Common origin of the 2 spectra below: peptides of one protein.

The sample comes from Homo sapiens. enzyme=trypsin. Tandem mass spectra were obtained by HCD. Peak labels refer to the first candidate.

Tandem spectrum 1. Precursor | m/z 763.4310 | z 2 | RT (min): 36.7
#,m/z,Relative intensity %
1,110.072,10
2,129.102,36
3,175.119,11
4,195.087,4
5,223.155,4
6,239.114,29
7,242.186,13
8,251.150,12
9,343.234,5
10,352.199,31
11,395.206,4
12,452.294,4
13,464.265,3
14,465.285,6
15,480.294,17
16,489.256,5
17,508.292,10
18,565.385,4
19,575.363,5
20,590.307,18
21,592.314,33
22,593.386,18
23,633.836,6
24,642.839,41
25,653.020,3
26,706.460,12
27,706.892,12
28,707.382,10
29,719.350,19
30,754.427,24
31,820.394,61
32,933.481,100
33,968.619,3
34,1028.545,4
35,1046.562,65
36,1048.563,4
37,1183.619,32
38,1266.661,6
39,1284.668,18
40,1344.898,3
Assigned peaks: 175.119 y1 +R | 489.256 y3 +WQ | 590.307 y4 +T | 719.350 y5 +E | 820.394 y6 +T | 933.481 y7 +L | 1046.562 y8 +L | 1183.619 y9 +H | 592.314 y9 2+ | 1284.668 y10 +T | 642.839 y10 2+ | 706.892 y11 2+ +K | 242.186 b2 +LK | 343.234 b3 +T | 480.294 b4 +H | 706.460 b6 +LL | 1028.545 y8-H2O | 1266.661 y10-H2O | 633.836 y10-H2O 2+ | 575.363 b5-H2O | 452.294 a4 | 754.427 p-H2O 2+ | 223.155 int. HL-CO | 239.114 int. TH | 251.150 int. HL | 352.199 int. THL | 465.285 int. THLL | 110.072 imm H
Plausible peptides: {"LKTHLLTETWQR": "high, 99%"}

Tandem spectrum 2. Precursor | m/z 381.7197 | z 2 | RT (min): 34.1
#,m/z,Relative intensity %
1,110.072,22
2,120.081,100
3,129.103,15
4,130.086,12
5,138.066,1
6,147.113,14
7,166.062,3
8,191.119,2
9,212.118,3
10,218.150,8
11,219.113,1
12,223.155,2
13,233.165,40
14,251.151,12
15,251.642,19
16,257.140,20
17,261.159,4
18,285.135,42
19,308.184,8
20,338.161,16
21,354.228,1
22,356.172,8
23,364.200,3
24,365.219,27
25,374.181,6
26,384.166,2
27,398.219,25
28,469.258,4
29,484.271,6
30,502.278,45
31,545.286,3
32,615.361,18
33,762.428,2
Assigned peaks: 147.113 y1 +K | 218.150 y2 +A | 365.219 y3 +F | 502.278 y4 +H | 251.642 y4 2+ | 615.361 y5 +L | 308.184 y5 2+ | 261.159 b2 +FL | 398.219 b3 +H | 545.286 b4 +F | 129.103 y1-H2O | 130.086 y1-NH3 | 484.271 y4-H2O | 233.165 a2 | 762.428 p | 191.119 int. FA-CO | 219.113 int. FA | 223.155 int. LH-CO | 251.151 int. LH | 257.140 int. HF-CO | 285.135 int. HF | 356.172 int. HFA | 469.258 int. LHFA | 110.072 imm H | 120.081 imm F
Plausible peptides: {"FLHFAK": "high, 98%"}

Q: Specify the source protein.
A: Deoxyribonuclease-2-beta (DNASE2B, Q8WZ79).

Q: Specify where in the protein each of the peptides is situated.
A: FLHFAK (237-242), LKTHLLTETWQR (259-270).

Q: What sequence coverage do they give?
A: Of the 361 residues in the protein, the peptides cover 18, or 5%.